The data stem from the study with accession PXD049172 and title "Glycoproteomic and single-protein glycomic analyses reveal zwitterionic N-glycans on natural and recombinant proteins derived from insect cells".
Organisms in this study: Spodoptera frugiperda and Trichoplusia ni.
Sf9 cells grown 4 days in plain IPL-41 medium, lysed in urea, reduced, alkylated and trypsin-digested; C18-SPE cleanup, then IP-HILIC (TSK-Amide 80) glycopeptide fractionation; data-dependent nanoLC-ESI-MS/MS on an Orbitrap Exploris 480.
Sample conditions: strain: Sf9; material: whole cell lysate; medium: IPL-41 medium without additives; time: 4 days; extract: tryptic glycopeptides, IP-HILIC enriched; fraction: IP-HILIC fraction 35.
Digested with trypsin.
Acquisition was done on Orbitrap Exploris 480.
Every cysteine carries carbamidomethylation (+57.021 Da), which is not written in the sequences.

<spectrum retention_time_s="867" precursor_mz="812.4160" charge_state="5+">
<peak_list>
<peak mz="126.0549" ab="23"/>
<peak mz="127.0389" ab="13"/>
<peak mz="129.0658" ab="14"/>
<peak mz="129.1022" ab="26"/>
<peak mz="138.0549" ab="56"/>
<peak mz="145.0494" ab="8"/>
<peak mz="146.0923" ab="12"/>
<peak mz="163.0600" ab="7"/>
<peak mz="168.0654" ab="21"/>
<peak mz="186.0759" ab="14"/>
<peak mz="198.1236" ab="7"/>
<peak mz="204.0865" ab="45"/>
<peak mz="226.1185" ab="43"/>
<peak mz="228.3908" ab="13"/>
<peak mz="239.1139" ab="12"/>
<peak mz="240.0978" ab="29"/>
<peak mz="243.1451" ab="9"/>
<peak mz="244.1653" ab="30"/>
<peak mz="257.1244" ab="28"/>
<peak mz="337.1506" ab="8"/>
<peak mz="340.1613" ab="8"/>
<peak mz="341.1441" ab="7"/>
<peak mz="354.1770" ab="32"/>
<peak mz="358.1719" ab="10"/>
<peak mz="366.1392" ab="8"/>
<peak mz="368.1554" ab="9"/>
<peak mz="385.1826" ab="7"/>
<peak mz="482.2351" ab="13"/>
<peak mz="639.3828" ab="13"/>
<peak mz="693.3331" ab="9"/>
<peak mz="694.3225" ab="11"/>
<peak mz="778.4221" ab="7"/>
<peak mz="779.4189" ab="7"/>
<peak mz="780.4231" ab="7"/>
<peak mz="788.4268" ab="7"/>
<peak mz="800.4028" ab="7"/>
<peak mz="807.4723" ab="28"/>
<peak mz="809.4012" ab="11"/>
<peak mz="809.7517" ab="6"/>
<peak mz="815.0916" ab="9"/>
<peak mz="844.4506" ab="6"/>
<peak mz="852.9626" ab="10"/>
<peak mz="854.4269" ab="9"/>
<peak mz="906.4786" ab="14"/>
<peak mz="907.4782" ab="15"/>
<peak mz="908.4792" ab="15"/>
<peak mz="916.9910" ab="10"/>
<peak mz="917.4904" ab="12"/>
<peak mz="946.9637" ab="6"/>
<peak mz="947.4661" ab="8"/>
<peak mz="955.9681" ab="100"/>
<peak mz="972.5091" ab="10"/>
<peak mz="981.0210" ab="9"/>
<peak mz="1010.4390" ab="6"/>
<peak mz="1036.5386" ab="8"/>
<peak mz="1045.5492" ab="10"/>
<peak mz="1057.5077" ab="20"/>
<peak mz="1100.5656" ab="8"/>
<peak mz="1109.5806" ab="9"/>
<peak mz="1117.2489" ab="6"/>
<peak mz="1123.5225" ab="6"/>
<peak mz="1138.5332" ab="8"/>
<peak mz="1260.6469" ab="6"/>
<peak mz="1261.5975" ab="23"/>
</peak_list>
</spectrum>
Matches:
1. QQTPQQPQAKPQQQPQQQQQQ[Deamidated]QQQQQKPAPVAQPK 0.15
2. QQTPQQPQAKPQQQ[Deamidated]PQQQQQQQQQQQKPAPVAQPK 0.05
3. QQTPQQPQ[Deamidated]AKPQQQPQQQQQQQQQQQKPAPVAQPK 0.05
4. QQTPQQPQAKPQQQPQQQQQ[Deamidated]QQQQQQKPAPVAQPK 0.05
Localization is not certain.
Measured neutral mass: 4057.044 Da
Peaks accounted for (top candidate): 244.17 (y(2)) | 639.38 (y(6)) | 807.47 (y(8)) | 788.43 (y(14)^2+) | 852.96 (y(15)^2+) | 916.99 (y(16)^2+) | 981.02 (y(17)^2+) | 257.12 (b(2)) | 358.17 (b(3)) | 129.10 (y(1)-18) | 908.48 (y(16)-17^2+) | 972.51 (y(17)-17^2+) | 1036.54 (y(18)-17^2+) | 1100.57 (y(19)-17^2+) | 239.11 (b(2)-18) | 240.10 (b(2)-17) | 340.16 (b(3)-18) | 341.14 (b(3)-17) | 693.33 (b(6)-18) | 694.32 (b(6)-17) | 800.40 (b(14)-17^2+) | 354.18 (int PQQ) | 385.18 (int QQQ) | 482.24 (int QQPQ) | 917.49 (y(16)^2+ 13C)